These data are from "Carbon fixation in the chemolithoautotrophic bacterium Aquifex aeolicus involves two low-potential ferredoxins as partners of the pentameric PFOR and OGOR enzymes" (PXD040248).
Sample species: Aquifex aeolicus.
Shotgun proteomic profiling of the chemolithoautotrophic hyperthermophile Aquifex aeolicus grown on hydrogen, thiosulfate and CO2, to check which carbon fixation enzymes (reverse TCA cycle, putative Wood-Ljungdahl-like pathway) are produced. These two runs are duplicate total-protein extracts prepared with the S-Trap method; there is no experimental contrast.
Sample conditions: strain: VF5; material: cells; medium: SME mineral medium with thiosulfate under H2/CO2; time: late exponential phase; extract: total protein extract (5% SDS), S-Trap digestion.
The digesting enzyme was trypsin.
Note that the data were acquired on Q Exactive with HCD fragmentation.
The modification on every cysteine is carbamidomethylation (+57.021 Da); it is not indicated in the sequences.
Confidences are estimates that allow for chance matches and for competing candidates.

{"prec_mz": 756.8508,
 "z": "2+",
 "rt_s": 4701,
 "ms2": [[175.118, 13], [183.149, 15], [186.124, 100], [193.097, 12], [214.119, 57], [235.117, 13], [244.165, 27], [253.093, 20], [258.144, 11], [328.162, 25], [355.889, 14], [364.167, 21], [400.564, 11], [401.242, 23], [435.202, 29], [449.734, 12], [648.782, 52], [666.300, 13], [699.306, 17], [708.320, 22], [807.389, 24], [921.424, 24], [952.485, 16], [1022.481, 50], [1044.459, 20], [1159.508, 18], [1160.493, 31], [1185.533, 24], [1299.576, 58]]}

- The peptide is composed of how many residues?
  Number of residues: 13.

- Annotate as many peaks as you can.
  364.167 [y3 +GCK], 435.202 [y4 +A], 708.320 [y6 +CI], 807.389 [y7 +V], 921.424 [y8 +N], 1022.481 [y9 +T], 1185.533 [y10 +Y], 1299.576 [y11 +N], 214.119 [b2 +NV], 328.162 [b3 +N], 186.124 [a2]

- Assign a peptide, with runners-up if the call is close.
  {"NVNYTNVCIAGCK": "99%"}

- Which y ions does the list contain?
  y3, y4, y6, y7, y8, y9, y10 and y11.

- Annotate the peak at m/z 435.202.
  The annotation at m/z 435.202 is y4, which stands for the last 4 residues (AGCK), charge 1+.